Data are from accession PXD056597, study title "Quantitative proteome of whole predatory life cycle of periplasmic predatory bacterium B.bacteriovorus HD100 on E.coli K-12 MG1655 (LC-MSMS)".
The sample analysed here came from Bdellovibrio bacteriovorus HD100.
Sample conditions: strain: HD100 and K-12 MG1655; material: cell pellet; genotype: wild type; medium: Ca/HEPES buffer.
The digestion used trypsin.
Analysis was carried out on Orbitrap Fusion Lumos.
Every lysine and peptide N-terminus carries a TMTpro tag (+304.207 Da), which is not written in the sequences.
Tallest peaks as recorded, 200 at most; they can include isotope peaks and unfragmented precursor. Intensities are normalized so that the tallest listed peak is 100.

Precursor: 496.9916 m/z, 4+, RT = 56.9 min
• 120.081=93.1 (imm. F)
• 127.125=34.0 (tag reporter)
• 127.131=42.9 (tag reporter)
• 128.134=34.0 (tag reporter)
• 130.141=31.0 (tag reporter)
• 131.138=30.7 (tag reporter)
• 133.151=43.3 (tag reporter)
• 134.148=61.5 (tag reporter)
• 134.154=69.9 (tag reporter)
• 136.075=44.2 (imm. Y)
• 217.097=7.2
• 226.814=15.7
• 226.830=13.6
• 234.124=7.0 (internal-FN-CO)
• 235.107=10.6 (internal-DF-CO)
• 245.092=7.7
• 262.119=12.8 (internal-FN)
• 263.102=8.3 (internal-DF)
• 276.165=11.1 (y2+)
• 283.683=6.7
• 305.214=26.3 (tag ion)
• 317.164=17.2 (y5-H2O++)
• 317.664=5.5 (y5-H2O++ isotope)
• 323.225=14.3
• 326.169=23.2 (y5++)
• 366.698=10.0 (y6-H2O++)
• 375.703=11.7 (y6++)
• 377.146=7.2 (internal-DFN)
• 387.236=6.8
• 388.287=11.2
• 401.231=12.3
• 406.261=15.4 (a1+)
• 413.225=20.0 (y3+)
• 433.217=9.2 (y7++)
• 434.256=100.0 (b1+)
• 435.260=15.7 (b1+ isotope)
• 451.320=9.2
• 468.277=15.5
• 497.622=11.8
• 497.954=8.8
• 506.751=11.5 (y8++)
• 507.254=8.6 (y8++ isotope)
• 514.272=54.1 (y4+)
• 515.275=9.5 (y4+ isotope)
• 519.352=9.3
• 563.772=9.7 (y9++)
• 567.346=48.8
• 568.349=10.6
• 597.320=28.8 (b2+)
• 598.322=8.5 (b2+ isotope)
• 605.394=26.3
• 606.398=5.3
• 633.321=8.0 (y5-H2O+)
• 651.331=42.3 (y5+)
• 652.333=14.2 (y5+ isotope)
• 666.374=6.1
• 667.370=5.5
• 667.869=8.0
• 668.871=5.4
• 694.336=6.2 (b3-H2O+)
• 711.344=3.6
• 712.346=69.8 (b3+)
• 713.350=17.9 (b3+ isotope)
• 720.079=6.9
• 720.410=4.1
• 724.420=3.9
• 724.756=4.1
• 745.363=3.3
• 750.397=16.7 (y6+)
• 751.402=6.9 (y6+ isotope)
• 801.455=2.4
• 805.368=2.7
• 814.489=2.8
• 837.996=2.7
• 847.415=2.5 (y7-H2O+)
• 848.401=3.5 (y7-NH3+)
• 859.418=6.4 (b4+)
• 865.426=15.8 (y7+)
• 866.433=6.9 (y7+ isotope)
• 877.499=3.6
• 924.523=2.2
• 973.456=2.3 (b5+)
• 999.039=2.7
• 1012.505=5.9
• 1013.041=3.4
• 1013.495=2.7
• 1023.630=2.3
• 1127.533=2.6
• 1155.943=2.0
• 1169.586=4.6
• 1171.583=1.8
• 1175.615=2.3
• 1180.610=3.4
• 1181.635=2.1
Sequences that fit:
#1 EYDFNFDVHTHTR: high
Formula: C83[13C]7H126N22[15N]2O27
Calculated monoisotopic mass: 1983.9400 Da
Precursor error: -1.4 ppm
Share of listed intensity explained: 77%
Backbone bonds with an ion: 11 of 12
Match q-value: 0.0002
Organism: Bdellovibrio bacteriovorus
Order not fixed by the main ion series: T12-R13